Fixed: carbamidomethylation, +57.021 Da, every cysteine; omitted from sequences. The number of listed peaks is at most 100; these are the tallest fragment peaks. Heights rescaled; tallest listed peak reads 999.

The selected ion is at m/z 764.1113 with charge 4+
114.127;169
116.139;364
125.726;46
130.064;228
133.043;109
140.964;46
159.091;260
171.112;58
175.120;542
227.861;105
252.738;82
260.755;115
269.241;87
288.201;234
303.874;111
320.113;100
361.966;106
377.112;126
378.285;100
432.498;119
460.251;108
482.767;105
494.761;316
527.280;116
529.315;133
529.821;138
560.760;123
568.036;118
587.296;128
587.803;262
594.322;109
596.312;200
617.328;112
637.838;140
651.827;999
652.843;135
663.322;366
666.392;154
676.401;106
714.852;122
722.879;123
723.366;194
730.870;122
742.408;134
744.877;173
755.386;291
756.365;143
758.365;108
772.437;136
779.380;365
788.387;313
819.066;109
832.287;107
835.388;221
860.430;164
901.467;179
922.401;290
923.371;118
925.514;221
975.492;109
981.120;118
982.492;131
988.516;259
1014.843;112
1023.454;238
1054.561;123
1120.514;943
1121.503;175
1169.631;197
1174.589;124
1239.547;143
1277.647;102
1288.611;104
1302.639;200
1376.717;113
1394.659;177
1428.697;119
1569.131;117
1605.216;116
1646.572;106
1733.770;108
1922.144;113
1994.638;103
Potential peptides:
1. [Dimethyl]-VK[Dimethyl]K[Dimethyl]SDCGEWQWSVCVPTSGDCGLGTR: 0.40
Measured neutral mass: 3052.416 Da
What each peak is:
651.827	b10 2+
1120.514	y11
175.120	y1
663.322	y6
779.380	b12-H2O 2+
494.761	b8 2+
788.387	b12 2+
922.401	y9
587.803	b9 2+
159.091	immonium W
988.516	b8
1023.454	y10
835.388	y8
1302.639	b10
744.877	b11 2+
1174.589	b9
560.760	y11 2+
133.043	immonium C(cam)
1733.770	y16-H2O
171.112	GL internal

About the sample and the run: This sample is of Mus musculus origin. Experimental condition: strain: C57BL/6; material: primary cortical neurons (embryonic, 7 days in vitro); medium: neurobasal medium with B27; extract: N-terminal peptide enrichment (TAILS); fraction: fraction 1. Cleaved with trypsin. Measured on LTQ Orbitrap (HCD).